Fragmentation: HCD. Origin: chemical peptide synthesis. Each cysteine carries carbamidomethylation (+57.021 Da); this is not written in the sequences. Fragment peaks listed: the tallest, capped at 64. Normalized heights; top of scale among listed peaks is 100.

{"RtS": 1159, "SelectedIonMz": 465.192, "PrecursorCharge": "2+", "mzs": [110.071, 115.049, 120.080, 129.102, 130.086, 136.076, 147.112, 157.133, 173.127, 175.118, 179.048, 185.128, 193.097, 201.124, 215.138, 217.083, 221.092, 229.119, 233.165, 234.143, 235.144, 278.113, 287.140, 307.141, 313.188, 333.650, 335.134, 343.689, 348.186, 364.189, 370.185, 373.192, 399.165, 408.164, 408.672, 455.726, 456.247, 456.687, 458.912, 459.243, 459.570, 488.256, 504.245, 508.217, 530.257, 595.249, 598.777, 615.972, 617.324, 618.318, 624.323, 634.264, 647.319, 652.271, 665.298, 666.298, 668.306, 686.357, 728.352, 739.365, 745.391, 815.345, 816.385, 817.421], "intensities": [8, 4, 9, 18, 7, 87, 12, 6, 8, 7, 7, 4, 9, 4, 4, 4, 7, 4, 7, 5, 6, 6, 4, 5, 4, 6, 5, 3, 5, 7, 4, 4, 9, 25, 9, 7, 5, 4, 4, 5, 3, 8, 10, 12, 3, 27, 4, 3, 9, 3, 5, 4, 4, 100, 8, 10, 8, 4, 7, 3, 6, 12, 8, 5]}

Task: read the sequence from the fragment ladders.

The precursor appears at m/z 465.192 with charge 2+; its neutral mass is 928.369 Da.

y series, reading in from the C-terminus, initial value water plus a proton (19.018):
y1 147.112: +128.094 = K
y2 234.143: +87.031 = S
y? 348.186: +114.043 = a gap consistent with N, or G + G
y? 508.217: +160.031 = C(+57.02)
y? 595.249: +87.032 = S
y? 652.271: +57.022 = G
From the end of the y ladder to the whole peptide (MH+): 277.11 = a gap consistent with N + Y

For the b series, read from the N-terminus and start from a proton (1.007):
b? 115.049: +114.042 = a gap consistent with N, or G + G
b? 278.113: +163.064 = Y
b? 335.134: +57.021 = G

These singly charged ions give only part of the sequence: <114.042>YGSC<114.043>SK.

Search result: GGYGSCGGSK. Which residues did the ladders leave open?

Gap 114.042 -> GG (114.043)
Gap 114.043 -> GG (114.043)
Whole peptide: calculated 928.371 Da, measured 928.369.

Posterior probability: 0.99
Interpreted peaks:
115.05,b2
129.10,y1-H2O
130.09,y1-NH3
136.08,immonium Y
147.11,y1
193.10,internal-GY-CO
221.09,internal-GY
234.14,y2
278.11,b3
307.14,a4
335.13,b4
348.19,y4
399.17,y8-H2O²⁺
508.22,y5
595.25,y6
634.26,y7-H2O
652.27,y7